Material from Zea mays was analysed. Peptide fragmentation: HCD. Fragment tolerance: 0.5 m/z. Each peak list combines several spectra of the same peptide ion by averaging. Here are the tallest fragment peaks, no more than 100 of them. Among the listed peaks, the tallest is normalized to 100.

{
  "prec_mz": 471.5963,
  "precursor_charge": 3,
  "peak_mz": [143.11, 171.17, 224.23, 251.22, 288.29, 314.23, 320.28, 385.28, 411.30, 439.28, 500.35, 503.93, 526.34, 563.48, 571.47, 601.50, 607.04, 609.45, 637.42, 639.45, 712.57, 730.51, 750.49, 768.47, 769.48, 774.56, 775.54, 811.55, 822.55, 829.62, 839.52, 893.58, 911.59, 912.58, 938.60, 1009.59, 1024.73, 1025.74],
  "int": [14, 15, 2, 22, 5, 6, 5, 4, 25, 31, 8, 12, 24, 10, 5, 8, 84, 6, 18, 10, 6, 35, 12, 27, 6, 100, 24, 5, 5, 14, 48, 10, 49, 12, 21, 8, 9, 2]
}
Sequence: SLSTLHSLEAVAGK
Assignment confidence: 90%
Mods: none
Elemental formula: C61H105N17O21
Monoisotopic mass: 1411.7671 Da
Order taken from the database: S1-L2, S7-L8, E9-K14
Labelled peaks:
288.29  b3
320.28  b6++
411.30  b8-H2O++
503.93  y10-H2O++
563.48  y11++
607.04  y12++
639.45  b6
774.56  y8
775.54  y8 iso1
811.55  a8
839.52  b8
893.58  y9-H2O
911.59  y9
912.58  y9 iso1
1024.73  y10
1025.74  y10 iso1